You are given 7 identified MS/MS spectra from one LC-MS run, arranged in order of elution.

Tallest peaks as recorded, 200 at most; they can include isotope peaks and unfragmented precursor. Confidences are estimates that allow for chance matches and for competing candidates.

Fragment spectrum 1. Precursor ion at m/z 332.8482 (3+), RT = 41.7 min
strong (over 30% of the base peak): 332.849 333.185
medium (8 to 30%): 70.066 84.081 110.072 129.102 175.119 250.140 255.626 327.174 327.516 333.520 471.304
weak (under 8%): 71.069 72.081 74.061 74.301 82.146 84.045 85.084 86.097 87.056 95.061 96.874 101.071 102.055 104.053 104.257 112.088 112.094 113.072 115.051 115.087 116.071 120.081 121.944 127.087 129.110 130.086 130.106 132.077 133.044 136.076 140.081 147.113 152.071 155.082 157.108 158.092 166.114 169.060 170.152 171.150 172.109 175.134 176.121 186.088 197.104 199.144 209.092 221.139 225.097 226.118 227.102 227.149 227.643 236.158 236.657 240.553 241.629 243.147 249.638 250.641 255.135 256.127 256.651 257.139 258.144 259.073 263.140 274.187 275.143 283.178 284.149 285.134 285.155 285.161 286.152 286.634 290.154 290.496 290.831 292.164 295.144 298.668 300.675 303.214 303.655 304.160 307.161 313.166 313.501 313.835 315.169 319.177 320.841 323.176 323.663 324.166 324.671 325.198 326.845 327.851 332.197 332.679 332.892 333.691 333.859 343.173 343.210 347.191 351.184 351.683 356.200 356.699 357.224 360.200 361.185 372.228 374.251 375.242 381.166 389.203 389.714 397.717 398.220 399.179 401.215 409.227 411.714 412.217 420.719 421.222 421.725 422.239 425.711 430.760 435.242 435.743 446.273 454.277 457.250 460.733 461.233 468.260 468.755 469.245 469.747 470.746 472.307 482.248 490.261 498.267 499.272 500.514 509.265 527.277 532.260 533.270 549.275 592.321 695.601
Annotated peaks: y1 +R at 175.119, y2 +E at 304.160, y3 +P at 401.215, y4 +P at 498.267, y4^2 at 249.638, y6^2 +GR at 356.200, y7^2 +E at 420.719, b2 +RE at 286.152, b3 +G at 343.173, b4^2 +R at 250.140, b5^2 +P at 298.668, b6^2 +P at 347.191, b7^2 +E at 411.714, y1-18 at 157.108, y1-17 at 158.092, y5-17^2 at 319.177, b4-17 at 482.248, b4-17^2 at 241.629, b5-17^2 at 290.154, precursor-18^3 at 326.845, precursor-17^3 at 327.174, precursor^3 at 332.849, immonium P at 70.066, immonium E-18 at 84.045, immonium E at 102.055, immonium R-17 at 112.088, immonium P M+1 at 71.069, y1 M+1 at 176.121, b4^2 M+1 at 250.641, precursor^3 M+1 at 333.185, precursor^3 M+2 at 333.520, y6^2 M+1 at 356.699, b7^2 M+1 at 412.217, y7^2 M+1 at 421.222, y7^2 M+2 at 421.725, y4 M+1 at 499.272
Best hit: REGRPPER (90%)
PTMs: none
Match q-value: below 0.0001
Probable co-eluting peptide: HFNKPARK/3 at m/z 333.19, with y1 at 147.113, b2 at 285.134, y2 at 303.214, y3 at 374.251, b3 at 399.179, y4 at 471.304, b4 at 527.277

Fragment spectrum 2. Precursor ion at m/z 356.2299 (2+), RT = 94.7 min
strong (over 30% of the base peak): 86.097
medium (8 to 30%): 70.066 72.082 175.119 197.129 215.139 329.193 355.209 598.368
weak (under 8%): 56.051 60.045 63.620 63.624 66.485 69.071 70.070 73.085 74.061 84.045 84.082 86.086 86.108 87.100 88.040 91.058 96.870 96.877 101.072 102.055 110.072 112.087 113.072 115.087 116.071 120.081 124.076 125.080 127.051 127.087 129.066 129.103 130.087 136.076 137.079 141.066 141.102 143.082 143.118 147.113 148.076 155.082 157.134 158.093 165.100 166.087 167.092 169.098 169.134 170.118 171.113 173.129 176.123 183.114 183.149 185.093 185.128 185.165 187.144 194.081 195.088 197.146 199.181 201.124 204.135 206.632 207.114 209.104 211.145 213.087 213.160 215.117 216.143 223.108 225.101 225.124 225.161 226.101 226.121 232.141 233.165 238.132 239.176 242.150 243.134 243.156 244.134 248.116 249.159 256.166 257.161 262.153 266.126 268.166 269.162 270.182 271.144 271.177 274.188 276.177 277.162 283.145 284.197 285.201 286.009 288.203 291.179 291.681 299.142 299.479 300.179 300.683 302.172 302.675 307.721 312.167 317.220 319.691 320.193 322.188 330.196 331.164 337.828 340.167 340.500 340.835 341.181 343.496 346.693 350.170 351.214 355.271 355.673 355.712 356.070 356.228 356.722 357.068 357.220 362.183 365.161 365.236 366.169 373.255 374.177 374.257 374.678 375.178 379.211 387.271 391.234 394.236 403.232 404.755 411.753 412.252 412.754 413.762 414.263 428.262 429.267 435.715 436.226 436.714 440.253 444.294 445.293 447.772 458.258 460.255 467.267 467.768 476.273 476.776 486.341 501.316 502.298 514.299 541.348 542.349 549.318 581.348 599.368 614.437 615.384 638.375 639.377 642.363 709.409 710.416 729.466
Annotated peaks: y1 +R at 175.119, y2 +V at 274.188, y3 +V at 373.255, y4 +A at 444.294, y5 +P at 541.348, y5^2 at 271.177, b2 +VA at 171.113, b3 +P at 268.166, y1-17 at 158.093, y2-17 at 257.161, a2 at 143.118, precursor^2 at 356.228, immonium P at 70.066, immonium V at 72.082, immonium R-17 at 112.087, immonium V M+1 at 73.085, y1 M+1 at 176.123, y3 M+1 at 374.257, y4 M+1 at 445.293, y5 M+1 at 542.349
Best hit: VAPAVVR (90%)
PTMs: none
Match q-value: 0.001

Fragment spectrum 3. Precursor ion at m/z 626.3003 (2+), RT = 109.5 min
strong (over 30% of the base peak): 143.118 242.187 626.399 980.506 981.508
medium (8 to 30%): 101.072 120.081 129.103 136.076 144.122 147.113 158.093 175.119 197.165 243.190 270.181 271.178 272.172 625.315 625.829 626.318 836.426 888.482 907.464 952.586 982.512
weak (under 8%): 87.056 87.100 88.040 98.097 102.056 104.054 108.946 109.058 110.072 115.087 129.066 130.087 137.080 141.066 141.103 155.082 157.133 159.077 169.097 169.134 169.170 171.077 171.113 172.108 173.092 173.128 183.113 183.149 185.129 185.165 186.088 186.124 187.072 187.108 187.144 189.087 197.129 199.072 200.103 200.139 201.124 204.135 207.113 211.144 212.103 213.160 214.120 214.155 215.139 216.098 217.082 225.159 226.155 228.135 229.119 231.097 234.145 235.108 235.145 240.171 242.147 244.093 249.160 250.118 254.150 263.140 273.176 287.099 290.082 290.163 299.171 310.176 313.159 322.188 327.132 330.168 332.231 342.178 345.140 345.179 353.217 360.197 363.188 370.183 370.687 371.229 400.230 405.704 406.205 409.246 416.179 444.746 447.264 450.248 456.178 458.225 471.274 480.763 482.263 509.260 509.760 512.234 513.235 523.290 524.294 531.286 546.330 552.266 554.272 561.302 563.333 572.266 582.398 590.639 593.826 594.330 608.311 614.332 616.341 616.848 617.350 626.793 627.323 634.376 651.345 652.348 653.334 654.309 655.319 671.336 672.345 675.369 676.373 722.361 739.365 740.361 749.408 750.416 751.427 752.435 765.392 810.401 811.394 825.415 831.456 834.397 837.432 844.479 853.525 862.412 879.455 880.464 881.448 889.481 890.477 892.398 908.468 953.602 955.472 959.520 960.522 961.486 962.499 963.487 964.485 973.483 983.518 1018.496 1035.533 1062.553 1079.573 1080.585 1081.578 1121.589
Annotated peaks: y1 +R at 175.119, y2 +F at 322.188, y3 +Q at 450.248, y4 +L at 563.333, y5 +A at 634.376, y6 +D at 749.408, y7 +S at 836.426, y8 +A at 907.464, y9 +Q at 1035.533, b2 +TD at 217.082, b3 +Q at 345.140, b4 +A at 416.179, y1-17 at 158.093, y9-17 at 1018.496, y9-18^2 at 509.260, b2-18 at 199.072, b3-18 at 327.132, a2 at 189.087, immonium D at 88.040, immonium Q at 101.072, immonium F at 120.081, y9-18^2 M+1 at 509.760, y7 M+1 at 837.432, y8 M+1 at 908.468
Best hit: TDQASDALQFR (90%)
PTMs: none
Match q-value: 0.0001

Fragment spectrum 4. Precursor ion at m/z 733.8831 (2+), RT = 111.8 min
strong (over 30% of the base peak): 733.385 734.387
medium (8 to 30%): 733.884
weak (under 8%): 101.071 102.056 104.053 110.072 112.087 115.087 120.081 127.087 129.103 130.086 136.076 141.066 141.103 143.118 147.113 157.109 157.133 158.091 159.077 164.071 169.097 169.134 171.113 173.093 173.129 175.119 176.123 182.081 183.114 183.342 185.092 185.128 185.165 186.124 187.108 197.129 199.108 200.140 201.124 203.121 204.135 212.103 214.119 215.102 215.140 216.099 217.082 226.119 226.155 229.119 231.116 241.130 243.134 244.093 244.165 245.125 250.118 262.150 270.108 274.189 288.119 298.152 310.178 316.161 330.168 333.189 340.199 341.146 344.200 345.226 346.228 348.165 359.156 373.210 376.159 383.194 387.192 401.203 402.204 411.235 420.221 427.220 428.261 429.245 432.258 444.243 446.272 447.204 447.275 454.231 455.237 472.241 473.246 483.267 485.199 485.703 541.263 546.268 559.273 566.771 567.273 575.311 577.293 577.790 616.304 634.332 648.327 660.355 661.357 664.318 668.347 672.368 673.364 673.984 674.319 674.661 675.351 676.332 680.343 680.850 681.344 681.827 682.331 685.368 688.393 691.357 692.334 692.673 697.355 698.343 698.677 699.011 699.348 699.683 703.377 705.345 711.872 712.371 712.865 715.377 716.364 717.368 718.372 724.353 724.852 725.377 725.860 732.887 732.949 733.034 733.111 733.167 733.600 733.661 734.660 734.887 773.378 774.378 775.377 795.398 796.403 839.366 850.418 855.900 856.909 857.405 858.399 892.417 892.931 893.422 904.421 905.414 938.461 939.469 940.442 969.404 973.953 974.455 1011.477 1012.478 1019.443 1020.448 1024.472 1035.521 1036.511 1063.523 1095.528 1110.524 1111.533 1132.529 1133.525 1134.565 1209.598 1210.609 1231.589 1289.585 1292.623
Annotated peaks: y1 +R at 175.119, y3 +TG at 333.189, y4 +V at 432.258, y6 +SE at 648.327, y7 +F at 795.398, y9 +TD at 1011.477, y11 +VV at 1209.598, b6 at 672.368, b9 +FSE at 1035.521, b10 +V at 1134.565, y1-18 at 157.109, y1-17 at 158.091, y3-17 at 316.161, y8-18 at 892.417, y8-17^2 at 447.204, b2-17 at 241.130, b3-17 at 340.199, b10-17^2 at 559.273, precursor-17^2 at 725.377, precursor^2 at 733.884, immonium E at 102.056, immonium R-17 at 112.087, immonium F at 120.081, y1 M+1 at 176.123, y7 M+1 at 796.403, y8-18 M+1 at 893.422, y9 M+1 at 1012.478, y11 M+1 at 1210.609
Best hit: TRVVTDFSEVTGR (99%)
PTMs: none
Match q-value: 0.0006

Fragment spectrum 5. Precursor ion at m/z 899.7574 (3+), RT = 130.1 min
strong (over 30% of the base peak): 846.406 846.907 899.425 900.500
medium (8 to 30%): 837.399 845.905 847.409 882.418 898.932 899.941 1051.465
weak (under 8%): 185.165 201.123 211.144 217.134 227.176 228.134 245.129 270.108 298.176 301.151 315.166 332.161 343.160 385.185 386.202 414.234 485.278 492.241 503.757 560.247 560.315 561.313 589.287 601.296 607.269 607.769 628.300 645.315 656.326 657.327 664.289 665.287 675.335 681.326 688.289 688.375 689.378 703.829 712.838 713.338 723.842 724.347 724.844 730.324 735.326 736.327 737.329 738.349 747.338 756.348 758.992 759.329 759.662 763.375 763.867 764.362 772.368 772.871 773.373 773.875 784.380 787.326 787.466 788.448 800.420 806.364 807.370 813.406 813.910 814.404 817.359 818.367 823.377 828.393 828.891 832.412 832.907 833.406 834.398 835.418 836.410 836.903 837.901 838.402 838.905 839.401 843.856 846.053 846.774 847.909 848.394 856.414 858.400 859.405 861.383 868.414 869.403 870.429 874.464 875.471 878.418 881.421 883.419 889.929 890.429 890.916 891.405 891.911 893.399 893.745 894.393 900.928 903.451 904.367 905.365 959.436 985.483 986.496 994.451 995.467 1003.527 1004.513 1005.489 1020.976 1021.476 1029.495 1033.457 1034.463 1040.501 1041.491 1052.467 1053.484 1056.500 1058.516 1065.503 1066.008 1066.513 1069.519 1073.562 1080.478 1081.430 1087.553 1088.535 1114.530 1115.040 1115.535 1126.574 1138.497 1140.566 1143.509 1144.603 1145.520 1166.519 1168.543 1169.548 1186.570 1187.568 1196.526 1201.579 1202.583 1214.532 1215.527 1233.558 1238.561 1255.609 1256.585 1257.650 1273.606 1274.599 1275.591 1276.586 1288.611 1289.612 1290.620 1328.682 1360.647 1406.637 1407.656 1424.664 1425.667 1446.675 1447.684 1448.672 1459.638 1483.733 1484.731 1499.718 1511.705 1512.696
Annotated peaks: y4 at 492.241, y5 +D at 607.269, y6 +G at 664.289, y7 +A at 735.326, y8 +A at 806.364, y9 +S at 893.399, y10 +T at 994.451, y11 +G at 1051.465, y12 +Y at 1214.532, y12^2 at 607.769, y14 +PL at 1424.664, y14^2 at 712.838, y15 +S at 1511.705, y15^2 at 756.348, y20^2 at 1020.976, b3 +VSN at 301.151, b4 +L at 414.234, b5 +A at 485.278, b7 +GD at 657.327, b9 +NS at 858.400, b10 +T at 959.436, b11 +V at 1058.516, b12 +Q at 1186.570, b13 +S at 1273.606, b15 +PL at 1483.733, y11-18 at 1033.457, y12-18 at 1196.526, y14-18 at 1406.637, y14-18^2 at 703.829, y15-18^2 at 747.338, b11-18 at 1040.501, b11-17 at 1041.491, b13-18 at 1255.609, b13-17 at 1256.585, precursor-18^3 at 893.745, internal SPL at 298.176, internal SNL at 315.166, internal SNLA at 386.202, y6 M+1 at 665.287, y14^2 M+1 at 713.338, y7 M+1 at 736.327, y7 M+2 at 737.329, y8 M+1 at 807.370, y20^2 M+1 at 1021.476, y11-18 M+1 at 1034.463, y11 M+1 at 1052.467, b12 M+1 at 1187.568, y12 M+1 at 1215.527, b13 M+1 at 1274.599, y14 M+1 at 1425.667, b15 M+1 at 1484.731, y15 M+1 at 1512.696
Best hit: VSNLAGDNSTVQSPLYGTSAAGDESTR (99%)
PTMs: none
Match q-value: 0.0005

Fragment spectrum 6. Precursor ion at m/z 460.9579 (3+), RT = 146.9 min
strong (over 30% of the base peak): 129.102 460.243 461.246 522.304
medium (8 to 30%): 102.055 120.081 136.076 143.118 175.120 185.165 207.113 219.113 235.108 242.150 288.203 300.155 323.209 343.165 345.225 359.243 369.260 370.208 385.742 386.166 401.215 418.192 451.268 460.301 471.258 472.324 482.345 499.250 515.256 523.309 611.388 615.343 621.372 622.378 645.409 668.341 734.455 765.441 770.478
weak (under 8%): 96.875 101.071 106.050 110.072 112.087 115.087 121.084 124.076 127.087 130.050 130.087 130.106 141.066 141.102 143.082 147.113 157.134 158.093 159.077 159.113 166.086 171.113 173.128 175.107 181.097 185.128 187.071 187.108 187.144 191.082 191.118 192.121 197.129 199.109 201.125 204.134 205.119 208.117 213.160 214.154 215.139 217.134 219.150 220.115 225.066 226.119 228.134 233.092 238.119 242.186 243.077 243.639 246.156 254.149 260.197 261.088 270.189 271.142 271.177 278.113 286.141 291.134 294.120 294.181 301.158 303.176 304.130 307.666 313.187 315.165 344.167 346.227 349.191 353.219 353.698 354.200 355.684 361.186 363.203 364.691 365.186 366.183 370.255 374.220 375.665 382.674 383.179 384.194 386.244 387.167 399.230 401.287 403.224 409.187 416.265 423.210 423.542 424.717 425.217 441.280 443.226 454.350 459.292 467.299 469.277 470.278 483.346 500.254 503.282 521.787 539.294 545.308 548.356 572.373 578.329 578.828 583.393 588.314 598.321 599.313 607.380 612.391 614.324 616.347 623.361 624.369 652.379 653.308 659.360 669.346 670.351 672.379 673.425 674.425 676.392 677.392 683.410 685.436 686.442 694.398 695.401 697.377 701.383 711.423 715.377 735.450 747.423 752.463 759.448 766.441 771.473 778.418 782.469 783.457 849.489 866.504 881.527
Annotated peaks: y1 +K at 147.113, y2 +L at 260.197, y4 +QA at 459.292, y5 +L at 572.373, y6 +T at 673.425, y7 +P at 770.478, y7^2 at 385.742, b2 +RL at 270.189, b3 +V at 369.260, b4 +L at 482.345, b5 +E at 611.388, y1-18 at 129.102, y1-17 at 130.087, y2-18 at 242.186, y4-18 at 441.280, y7-18 at 752.463, b2-17^2 at 127.087, a4 at 454.350, a5 at 583.393, immonium Q at 101.071, immonium E at 102.055, immonium R-17 at 112.087, y1-18 M+1 at 130.106, y7^2 M+1 at 386.244, b4 M+1 at 483.346, b5 M+1 at 612.391, y6 M+1 at 674.425
Best hit: RLVLEPTLQALK (90%)
PTMs: none
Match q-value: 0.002

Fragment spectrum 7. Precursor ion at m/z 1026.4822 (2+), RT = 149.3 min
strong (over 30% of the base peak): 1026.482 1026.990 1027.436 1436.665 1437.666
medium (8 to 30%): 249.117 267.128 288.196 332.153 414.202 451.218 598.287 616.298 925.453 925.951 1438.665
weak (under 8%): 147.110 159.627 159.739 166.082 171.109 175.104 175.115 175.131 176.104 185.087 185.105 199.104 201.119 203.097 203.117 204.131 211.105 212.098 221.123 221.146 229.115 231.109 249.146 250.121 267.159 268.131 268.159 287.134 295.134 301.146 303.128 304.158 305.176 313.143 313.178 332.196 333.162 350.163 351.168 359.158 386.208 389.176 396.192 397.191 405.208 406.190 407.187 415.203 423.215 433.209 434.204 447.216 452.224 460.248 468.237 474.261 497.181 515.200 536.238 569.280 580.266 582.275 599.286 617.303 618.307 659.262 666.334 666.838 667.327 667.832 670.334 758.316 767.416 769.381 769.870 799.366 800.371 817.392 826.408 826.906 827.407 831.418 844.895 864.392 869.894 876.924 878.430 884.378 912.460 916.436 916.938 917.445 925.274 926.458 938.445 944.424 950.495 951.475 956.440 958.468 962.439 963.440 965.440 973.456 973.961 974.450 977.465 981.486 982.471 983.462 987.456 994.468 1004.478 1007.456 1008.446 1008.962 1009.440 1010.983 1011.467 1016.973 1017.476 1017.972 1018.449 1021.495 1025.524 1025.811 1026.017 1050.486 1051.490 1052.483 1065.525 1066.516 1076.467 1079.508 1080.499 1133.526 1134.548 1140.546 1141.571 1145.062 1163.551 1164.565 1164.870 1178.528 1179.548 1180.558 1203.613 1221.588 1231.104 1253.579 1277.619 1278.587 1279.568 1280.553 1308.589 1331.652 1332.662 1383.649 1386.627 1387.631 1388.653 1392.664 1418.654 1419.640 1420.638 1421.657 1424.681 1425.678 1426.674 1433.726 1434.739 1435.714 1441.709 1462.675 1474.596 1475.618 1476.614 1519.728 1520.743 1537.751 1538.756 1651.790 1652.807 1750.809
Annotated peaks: y1 +K at 147.110, y3 +GT at 305.176, y4 +Y at 468.237, y6 +TT at 670.334, y7 +E at 799.366, y8 +I at 912.460, y11 +HDL at 1277.619, y13 +PY at 1537.751, y13^2 at 769.381, y14 +N at 1651.790, y14^2 at 826.408, y15^2 +T at 876.924, y16^2 +P at 925.453, b5 at 515.200, b11 at 1253.579, y4-17 at 451.218, y13-18 at 1519.728, y14-18^2 at 817.392, y16-18^2 at 916.436, b17-18^2 at 944.424, precursor-18^2 at 1017.476, precursor^2 at 1026.482, y4-17 M+1 at 452.224, y7 M+1 at 800.371, y14^2 M+1 at 826.906, y14^2 M+2 at 827.407, y16-18^2 M+1 at 916.938, y16-18^2 M+2 at 917.445, y16^2 M+1 at 925.951, y16^2 M+2 at 926.458, precursor-18^2 M+1 at 1017.972, precursor^2 M+1 at 1026.990, y13-18 M+1 at 1520.743, y13 M+1 at 1538.756, y14 M+1 at 1652.807
Best hit: SDPTNPYHDLIETTYGTK (90%)
PTMs: none
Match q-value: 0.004

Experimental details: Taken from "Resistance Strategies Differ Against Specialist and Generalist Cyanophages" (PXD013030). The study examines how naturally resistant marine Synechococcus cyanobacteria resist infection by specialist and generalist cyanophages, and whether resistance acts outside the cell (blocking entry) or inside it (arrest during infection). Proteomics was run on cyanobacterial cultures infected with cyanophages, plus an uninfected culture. Sample details: organism: Synechococcus; treatment: cyanophage infection. Proteolysis: trypsin. The measurements used Q Exactive as the mass spectrometer and HCD for fragmentation.